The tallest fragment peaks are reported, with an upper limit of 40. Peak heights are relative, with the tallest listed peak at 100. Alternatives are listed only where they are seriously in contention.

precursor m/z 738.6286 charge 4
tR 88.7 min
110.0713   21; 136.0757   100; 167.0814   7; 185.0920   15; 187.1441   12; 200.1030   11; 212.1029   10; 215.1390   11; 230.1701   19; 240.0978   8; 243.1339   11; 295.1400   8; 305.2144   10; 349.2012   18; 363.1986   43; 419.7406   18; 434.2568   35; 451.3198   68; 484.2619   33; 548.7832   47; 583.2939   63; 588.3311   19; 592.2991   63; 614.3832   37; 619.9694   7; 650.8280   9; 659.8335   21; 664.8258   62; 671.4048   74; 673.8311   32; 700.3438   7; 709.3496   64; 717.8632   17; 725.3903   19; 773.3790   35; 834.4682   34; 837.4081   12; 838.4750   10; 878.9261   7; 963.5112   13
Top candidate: [TMTpro]-EPGHLEESYAQQTTLEYGYK[TMTpro], near certain, 99%
Chemical formula: C120[13C]14H201N27[15N]4O43
Theoretical neutral mass: 2950.4846 Da
Precursor error: +0.2 ppm
Share of listed intensity explained: 87%
Bond coverage: 16 of 19
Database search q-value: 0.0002
Peaks accounted for: 451.3198 y1 | 614.3832 y2 | 671.4048 y3 | 834.4682 y4 | 963.5112 y5 | 434.2568 b1 | 588.3311 b3 | 725.3903 b4 | 363.1986 b4++ | 838.4750 b5 | 419.7406 b5++ | 484.2619 b6++ | 548.7832 b7++ | 592.2991 b8++ | 673.8311 b9++ | 709.3496 b10++ | 773.3790 b11++ | 837.4081 b12++ | 583.2939 b8-H2O++ | 664.8258 b9-H2O++ | 700.3438 b10-H2O++ | 878.9261 b13-H2O++ | 187.1441 internal TL-CO | 200.1030 internal AQ | 215.1390 internal TL | 243.1339 internal LE | 110.0713 H immonium | 136.0757 Y immonium | 305.2144 tag ion

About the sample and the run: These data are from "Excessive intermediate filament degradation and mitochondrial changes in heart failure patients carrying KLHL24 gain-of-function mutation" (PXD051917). The sample originates from Homo sapiens. Peptides were generated by digestion with trypsin. Spectra from Orbitrap Exploris 480, fragmentation method HCD.